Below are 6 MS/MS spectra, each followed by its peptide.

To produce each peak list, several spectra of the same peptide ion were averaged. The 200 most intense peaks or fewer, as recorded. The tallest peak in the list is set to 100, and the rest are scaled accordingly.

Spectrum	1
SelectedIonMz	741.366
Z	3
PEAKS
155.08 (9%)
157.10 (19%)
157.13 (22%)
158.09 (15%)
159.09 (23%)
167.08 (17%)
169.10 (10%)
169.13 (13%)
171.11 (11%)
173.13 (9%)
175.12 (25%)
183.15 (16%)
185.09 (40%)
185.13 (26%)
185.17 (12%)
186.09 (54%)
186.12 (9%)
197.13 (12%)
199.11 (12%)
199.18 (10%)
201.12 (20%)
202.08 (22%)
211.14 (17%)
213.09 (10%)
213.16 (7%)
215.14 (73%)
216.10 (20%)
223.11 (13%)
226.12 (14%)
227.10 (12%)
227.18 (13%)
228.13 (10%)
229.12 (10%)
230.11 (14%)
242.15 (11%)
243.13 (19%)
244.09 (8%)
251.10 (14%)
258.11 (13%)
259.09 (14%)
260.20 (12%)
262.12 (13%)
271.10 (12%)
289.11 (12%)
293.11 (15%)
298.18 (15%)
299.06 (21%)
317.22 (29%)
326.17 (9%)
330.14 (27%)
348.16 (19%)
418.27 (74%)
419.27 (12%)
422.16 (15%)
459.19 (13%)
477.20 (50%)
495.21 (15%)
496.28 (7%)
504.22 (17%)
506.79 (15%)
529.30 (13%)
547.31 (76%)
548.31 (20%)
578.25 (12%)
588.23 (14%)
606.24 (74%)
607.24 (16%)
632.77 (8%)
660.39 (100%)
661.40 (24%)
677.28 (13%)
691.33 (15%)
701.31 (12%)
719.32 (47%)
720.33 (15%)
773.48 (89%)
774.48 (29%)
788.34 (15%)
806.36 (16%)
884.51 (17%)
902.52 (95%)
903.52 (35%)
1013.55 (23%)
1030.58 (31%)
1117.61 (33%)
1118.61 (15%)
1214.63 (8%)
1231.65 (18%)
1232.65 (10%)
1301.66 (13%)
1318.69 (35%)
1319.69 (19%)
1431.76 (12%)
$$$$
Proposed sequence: (+43.01)-AAPSYEELSNSQELLETGIK, near certain
Modifications: carbamylation on the N-terminus
Molecular formula: C95H152N24O37
Source protein: ATP synthase subunit beta (atpD, P0ABB4)
What each peak is: [(260.20, "y2 +IK"), (317.22, "y3 +G"), (418.27, "y4 +T"), (547.31, "y5 +E"), (660.39, "y6 +L"), (773.48, "y7 +L"), (902.52, "y8 +E"), (1030.58, "y9 +Q"), (1117.61, "y10 +S"), (1231.65, "y11 +N"), (1318.69, "y12 +S"), (1431.76, "y13 +L"), (186.09, "b2 +(+43.01)-AA"), (201.12, "y4-NH3++"), (529.30, "y5-H2O"), (884.51, "y8-H2O"), (1013.55, "y9-NH3"), (506.79, "y9-H2O++"), (1214.63, "y11-NH3"), (1301.66, "y12-NH3"), (158.09, "a2"), (157.10, "int. PS-CO"), (167.08, "int. PS-H2O"), (169.10, "int. AP"), (171.11, "int. GI"), (185.09, "int. PS"), (199.18, "int. LL-CO"), (202.08, "int. SN"), (215.14, "int. EL-CO"), (216.10, "int. SQ"), (223.11, "int. SY-CO"), (227.18, "int. LL"), (230.11, "int. QE-CO"), (243.13, "int. EL"), (251.10, "int. SY"), (258.11, "int. QE"), (259.09, "int. EE"), (271.10, "int. SNS-H2O"), (289.11, "int. SNS"), (293.11, "int. YE"), (330.14, "int. NSQ"), (348.16, "int. PSY"), (422.16, "int. YEE"), (459.19, "int. NSQE"), (477.20, "int. PSYE"), (606.24, "int. PSYEE"), (719.32, "int. PSYEEL"), (419.27, "y4 isotope"), (548.31, "y5 isotope"), (607.24, "int. PSYEE isotope"), (661.40, "y6 isotope"), (720.33, "int. PSYEEL isotope"), (774.48, "y7 isotope"), (903.52, "y8 isotope"), (1118.61, "y10 isotope"), (1232.65, "y11 isotope"), (1319.69, "y12 isotope")]

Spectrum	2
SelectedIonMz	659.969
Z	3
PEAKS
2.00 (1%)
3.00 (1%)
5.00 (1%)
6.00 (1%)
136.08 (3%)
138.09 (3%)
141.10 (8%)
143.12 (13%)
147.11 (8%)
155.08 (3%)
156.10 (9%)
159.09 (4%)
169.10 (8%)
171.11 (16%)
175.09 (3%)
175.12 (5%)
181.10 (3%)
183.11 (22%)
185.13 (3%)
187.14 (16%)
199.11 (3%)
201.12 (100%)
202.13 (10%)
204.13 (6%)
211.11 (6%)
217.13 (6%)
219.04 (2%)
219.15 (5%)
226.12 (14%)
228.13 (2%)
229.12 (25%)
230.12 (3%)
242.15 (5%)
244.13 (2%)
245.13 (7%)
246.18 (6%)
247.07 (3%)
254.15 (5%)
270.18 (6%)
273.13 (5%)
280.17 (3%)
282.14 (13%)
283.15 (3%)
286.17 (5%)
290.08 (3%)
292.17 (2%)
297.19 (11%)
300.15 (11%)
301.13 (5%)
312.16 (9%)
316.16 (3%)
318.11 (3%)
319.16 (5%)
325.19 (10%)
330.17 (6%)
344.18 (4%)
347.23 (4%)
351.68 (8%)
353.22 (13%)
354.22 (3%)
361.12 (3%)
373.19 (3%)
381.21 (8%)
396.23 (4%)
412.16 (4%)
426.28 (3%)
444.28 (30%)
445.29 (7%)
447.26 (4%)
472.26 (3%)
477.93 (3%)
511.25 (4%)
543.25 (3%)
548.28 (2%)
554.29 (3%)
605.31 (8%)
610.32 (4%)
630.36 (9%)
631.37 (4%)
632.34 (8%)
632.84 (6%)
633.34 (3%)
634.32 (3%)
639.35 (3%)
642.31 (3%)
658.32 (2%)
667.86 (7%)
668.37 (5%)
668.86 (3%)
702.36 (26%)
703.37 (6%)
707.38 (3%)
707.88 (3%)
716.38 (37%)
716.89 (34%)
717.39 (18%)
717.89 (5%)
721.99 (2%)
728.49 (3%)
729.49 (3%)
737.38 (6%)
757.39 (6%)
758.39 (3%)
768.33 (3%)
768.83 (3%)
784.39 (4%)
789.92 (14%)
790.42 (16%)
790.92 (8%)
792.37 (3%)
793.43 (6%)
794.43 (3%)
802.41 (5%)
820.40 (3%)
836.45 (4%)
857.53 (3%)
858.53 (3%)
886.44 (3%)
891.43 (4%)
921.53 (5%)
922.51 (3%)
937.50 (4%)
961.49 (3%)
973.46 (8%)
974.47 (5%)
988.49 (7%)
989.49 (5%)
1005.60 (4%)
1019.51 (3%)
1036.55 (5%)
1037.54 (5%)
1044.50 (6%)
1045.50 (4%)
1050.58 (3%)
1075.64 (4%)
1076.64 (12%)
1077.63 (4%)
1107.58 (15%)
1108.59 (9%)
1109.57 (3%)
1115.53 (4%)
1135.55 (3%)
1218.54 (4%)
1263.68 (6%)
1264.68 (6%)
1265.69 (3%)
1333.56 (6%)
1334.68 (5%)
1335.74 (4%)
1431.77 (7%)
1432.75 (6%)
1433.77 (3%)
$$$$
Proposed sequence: DITLAMDCAASEFYKDGK, near certain
Modifications: none
Molecular formula: C85H132N20O30S2
Source protein: Enolase (eno, P0A6P9)
What each peak is: [(147.11, "y1 +K"), (204.13, "y2 +G"), (319.16, "y3 +D"), (447.26, "y4 +K"), (610.32, "y5 +Y"), (757.39, "y6 +F"), (886.44, "y7 +E"), (973.46, "y8 +S"), (1044.50, "y9 +A"), (1115.53, "y10 +A"), (1218.54, "y11 +C"), (1333.56, "y12 +D"), (768.33, "y14++ +AM"), (229.12, "b2 +DI"), (330.17, "b3 +T"), (211.11, "b2-H2O"), (312.16, "b3-H2O"), (201.12, "a2"), (286.17, "int. TLA"), (290.08, "int. DCA"), (318.11, "int. AMD"), (361.12, "int. DCAA"), (136.08, "imm Y"), (202.13, "a2 isotope"), (230.12, "b2 isotope"), (758.39, "y6 isotope"), (768.83, "y14++ isotope"), (974.47, "y8 isotope"), (1045.50, "y9 isotope")]

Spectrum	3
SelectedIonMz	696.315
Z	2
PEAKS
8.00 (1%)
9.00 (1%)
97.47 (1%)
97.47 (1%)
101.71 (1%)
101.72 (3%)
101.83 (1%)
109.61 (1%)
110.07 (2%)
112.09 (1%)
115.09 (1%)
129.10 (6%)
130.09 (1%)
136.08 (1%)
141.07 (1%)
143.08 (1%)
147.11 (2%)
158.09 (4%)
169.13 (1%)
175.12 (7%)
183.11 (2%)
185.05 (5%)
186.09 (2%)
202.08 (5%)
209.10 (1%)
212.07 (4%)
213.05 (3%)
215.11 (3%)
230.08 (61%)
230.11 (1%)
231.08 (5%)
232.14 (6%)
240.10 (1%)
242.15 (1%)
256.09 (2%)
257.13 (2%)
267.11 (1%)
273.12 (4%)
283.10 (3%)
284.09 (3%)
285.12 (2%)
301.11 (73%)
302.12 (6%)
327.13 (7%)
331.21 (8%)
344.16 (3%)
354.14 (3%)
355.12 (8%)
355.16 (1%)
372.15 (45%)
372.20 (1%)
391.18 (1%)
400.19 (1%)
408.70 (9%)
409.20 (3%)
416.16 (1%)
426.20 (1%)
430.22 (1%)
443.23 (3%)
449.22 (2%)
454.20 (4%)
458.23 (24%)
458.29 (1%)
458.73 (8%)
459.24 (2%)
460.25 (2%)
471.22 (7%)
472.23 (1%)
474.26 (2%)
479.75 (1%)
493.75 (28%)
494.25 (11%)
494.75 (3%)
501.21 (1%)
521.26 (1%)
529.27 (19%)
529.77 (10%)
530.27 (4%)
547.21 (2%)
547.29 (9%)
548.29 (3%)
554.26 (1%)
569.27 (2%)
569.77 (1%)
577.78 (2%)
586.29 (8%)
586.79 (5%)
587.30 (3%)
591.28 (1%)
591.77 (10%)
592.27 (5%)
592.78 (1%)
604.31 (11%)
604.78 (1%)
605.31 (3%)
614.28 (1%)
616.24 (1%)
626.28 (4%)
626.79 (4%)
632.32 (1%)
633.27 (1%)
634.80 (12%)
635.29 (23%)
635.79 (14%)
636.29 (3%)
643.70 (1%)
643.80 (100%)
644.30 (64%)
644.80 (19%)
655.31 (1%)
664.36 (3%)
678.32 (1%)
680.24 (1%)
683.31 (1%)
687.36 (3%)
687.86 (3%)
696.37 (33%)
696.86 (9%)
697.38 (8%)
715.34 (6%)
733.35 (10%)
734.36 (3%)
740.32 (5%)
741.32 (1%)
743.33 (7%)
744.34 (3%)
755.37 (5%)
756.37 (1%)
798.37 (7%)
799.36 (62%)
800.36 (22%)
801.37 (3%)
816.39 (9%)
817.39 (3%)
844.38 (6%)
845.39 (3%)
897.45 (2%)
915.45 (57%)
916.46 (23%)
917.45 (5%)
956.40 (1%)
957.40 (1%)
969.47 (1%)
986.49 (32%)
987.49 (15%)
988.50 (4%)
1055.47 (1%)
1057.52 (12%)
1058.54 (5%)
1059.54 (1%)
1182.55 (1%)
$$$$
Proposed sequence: DNAAVM(+57.02)EGSEVGR, near certain
Modifications: carbamidomethylation on M6
Molecular formula: C54H90N18O23S
Source protein: Phosphoribosylformylglycinamidine synthase (purL, P15254)
What each peak is: [(175.12, "y1 +R"), (232.14, "y2 +G"), (331.21, "y3 +V"), (460.25, "y4 +E"), (547.29, "y5 +S"), (604.31, "y6 +G"), (733.35, "y7 +E"), (230.08, "b2 +DN"), (301.11, "b3 +A"), (372.15, "b4 +A"), (471.22, "b5 +V"), (158.09, "y1-NH3"), (215.11, "y2-NH3"), (443.23, "y4-NH3"), (529.27, "y5-H2O"), (586.29, "y6-H2O"), (715.34, "y7-H2O"), (212.07, "b2-H2O"), (213.05, "b2-NH3"), (283.10, "b3-H2O"), (284.09, "b3-NH3"), (354.14, "b4-H2O"), (355.12, "b4-NH3"), (454.20, "b5-NH3"), (202.08, "a2"), (273.12, "a3"), (344.16, "a4"), (242.15, "int. AAV"), (257.13, "int. NAA"), (430.22, "int. AAVM(+57.02)"), (112.09, "imm R-NH3"), (231.08, "b2 isotope"), (302.12, "b3 isotope"), (472.23, "b5 isotope"), (530.27, "y5-H2O isotope"), (548.29, "y5 isotope"), (587.30, "y6-H2O isotope"), (605.31, "y6 isotope"), (734.36, "y7 isotope")]

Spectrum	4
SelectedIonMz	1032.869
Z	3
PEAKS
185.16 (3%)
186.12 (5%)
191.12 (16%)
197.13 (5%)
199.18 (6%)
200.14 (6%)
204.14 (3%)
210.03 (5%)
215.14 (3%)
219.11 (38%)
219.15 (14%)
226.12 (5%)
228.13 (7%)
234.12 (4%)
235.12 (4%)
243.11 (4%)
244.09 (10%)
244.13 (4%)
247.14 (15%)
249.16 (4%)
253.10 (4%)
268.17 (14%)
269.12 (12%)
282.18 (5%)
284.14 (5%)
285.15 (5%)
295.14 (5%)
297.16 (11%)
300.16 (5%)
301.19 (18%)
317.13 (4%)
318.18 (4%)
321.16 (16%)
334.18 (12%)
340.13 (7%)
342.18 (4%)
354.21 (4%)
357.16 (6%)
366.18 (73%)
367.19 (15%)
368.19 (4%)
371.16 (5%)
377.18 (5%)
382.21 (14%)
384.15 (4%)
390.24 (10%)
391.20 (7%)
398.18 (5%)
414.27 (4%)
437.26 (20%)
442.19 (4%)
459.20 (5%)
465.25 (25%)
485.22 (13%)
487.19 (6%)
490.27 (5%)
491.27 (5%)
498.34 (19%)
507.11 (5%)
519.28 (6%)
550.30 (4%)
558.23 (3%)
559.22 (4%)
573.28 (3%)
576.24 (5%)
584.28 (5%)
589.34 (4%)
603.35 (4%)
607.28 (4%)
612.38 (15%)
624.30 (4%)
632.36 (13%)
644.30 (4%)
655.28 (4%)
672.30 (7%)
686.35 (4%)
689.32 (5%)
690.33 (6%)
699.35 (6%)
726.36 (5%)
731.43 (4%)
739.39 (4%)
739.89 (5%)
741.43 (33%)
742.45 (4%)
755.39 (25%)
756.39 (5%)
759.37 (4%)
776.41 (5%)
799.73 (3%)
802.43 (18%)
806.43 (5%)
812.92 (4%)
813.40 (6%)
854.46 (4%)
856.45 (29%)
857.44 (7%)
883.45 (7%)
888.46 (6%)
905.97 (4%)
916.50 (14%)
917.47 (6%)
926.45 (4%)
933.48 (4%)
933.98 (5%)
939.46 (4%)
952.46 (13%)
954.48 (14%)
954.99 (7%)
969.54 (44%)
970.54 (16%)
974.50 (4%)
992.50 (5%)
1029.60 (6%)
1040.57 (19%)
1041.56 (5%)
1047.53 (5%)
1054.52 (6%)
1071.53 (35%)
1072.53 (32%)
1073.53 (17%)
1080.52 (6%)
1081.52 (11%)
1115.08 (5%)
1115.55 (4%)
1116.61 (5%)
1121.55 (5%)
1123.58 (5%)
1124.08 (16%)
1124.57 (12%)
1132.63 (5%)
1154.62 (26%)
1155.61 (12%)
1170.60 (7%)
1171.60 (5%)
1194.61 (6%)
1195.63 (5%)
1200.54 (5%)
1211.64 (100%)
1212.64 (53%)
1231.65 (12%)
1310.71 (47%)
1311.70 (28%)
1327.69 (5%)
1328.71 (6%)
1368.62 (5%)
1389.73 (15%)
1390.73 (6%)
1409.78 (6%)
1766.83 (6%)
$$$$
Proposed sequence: SNFDVLTRC(+57.02)TKAFFVVGNALDENPLIR, very likely
Modifications: carbamidomethylation on C9
Molecular formula: C138H218N38O41S
Source protein: Uncharacterized transcriptional regulator YjhU (yjhU, P39356)
What each peak is: [(498.34, "y4"), (612.38, "y5 +N"), (741.43, "y6 +E"), (856.45, "y7 +D"), (969.54, "y8 +L"), (1040.57, "y9 +A"), (1154.62, "y10 +N"), (1211.64, "y11 +G"), (1310.71, "y12 +V"), (1409.78, "y13 +V"), (933.48, "b8"), (1194.61, "y11-NH3"), (759.37, "b7-H2O"), (321.16, "a3"), (243.11, "int. GNA"), (300.16, "int. ALD"), (301.19, "int. TKA"), (342.18, "int. VGNA"), (366.18, "int. AFF"), (465.25, "int. AFFV"), (367.19, "int. AFF isotope"), (368.19, "int. AFF 2nd isotope"), (857.44, "y7 isotope"), (970.54, "y8 isotope"), (1155.61, "y10 isotope"), (1195.63, "y11-NH3 isotope"), (1212.64, "y11 isotope"), (1311.70, "y12 isotope")]

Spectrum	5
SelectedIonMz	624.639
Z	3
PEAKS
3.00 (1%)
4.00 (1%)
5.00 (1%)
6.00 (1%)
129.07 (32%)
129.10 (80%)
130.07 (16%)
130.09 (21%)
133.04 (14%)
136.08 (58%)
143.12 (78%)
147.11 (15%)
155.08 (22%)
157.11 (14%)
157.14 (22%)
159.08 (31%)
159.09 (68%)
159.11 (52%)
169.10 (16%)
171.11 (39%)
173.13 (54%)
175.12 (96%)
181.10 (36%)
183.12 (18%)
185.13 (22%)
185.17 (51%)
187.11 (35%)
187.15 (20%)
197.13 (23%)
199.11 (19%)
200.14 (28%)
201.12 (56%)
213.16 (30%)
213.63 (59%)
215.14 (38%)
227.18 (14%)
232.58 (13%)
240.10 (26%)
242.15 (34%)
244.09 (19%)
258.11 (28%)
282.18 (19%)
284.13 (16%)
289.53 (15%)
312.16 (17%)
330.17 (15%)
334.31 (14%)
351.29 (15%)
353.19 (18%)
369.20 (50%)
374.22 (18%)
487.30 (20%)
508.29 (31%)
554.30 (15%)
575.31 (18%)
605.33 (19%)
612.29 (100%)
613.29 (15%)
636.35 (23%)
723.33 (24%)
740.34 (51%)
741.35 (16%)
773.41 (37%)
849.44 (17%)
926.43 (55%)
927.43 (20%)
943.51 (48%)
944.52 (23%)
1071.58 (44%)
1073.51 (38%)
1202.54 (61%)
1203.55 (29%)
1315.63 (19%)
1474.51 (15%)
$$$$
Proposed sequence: VSLEQIEFWQGGEH(+57.02)R, near certain
Modifications: carbamidomethylation on H14
Molecular formula: C83H122N24O26
Source protein: Pyridoxine/pyridoxamine 5'-phosphate oxidase (pdxH, P0AFI7)
What each peak is: [(175.12, "y1 +R"), (369.20, "y2 +H(+57.02)"), (612.29, "y5 +GGE"), (740.34, "y6 +Q"), (926.43, "y7 +W"), (1073.51, "y8 +F"), (1202.54, "y9 +E"), (1315.63, "y10 +I"), (187.11, "b2 +VS"), (157.11, "y1-H2O"), (723.33, "y6-NH3"), (169.10, "b2-H2O"), (282.18, "b3-H2O"), (159.11, "a2"), (244.09, "int. GGE"), (312.16, "int. SLE-H2O"), (330.17, "int. SLE"), (159.09, "imm W"), (613.29, "y5 isotope"), (741.35, "y6 isotope"), (927.43, "y7 isotope"), (1203.55, "y9 isotope")]

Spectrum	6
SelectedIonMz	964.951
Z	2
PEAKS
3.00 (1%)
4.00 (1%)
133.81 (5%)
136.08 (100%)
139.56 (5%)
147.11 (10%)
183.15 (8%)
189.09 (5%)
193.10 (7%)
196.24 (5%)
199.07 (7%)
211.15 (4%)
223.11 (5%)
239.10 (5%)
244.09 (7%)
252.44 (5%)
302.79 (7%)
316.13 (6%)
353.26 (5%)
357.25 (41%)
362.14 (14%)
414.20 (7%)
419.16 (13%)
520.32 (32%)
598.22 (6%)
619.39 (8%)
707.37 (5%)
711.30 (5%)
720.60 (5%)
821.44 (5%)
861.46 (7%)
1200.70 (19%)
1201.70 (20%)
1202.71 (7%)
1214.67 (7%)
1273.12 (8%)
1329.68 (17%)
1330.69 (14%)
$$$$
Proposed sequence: ESYGYNGDYF(+0.98)LVYPIK, very likely
Modifications: deamidation on F10
Molecular formula: C93H125N17O28
Source protein: Biosynthetic arginine decarboxylase (speA, P21170)
What each peak is: [(147.11, "y1 +K"), (357.25, "y3 +PI"), (520.32, "y4 +Y"), (619.39, "y5 +V"), (1329.68, "y11"), (199.07, "b2-H2O"), (362.14, "b3-H2O"), (419.16, "b4-H2O"), (189.09, "a2"), (183.15, "int. PI-CO"), (211.15, "int. PI"), (136.08, "imm Y"), (1330.69, "y11 isotope")]

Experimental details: The biological source of the sample is Escherichia coli. Fragmented by HCD.